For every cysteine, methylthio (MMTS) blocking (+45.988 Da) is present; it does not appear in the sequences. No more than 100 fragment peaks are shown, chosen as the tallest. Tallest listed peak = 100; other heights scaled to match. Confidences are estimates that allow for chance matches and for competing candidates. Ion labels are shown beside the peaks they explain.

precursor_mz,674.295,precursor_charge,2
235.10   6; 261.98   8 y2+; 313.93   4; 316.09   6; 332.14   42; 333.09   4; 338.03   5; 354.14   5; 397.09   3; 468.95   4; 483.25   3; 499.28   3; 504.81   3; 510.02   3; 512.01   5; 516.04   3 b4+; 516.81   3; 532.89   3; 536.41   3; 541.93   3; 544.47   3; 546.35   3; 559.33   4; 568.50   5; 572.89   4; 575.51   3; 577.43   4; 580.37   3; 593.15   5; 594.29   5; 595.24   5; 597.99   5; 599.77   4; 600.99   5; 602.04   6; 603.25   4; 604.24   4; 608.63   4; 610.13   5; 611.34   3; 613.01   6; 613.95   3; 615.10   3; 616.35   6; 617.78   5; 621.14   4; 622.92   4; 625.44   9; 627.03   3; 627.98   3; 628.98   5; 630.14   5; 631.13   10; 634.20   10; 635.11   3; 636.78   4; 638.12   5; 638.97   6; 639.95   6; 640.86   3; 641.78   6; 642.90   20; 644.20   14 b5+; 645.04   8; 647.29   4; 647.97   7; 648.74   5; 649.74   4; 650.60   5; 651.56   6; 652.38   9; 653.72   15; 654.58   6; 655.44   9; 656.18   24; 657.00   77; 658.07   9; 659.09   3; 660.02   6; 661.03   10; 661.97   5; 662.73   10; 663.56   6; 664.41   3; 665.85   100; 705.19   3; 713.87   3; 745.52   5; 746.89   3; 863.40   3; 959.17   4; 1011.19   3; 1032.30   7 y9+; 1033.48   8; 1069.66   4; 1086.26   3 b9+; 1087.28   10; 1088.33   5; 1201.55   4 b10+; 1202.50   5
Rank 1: WEAEQKENADQ
How sure: 90%
Alternatives: none
Chemical formula: C56H82N16O23
Monoisotopic mass: 1346.5739 Da
Explained intensity: 5%
Cleavages seen: 5 of 10
Organism: Caenorhabditis elegans
Measured neutral mass: 1346.575 Da
Order not fixed by the main ion series: W1-E2, A3-E4, K6-A9

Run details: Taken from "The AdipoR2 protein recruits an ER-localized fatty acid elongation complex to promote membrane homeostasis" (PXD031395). The study's record names Caenorhabditis elegans and Homo sapiens. Sample conditions: material: whole worms; genotype: HA::PAQR-2 (endogenous tag); extract: anti-HA immunoprecipitate; method: Orbitrap Fusion, CID ion trap. Peptides were generated by digestion with trypsin. MS/MS fragmentation: CID. Fragment masses are of low resolution, good to about 0.5 m/z.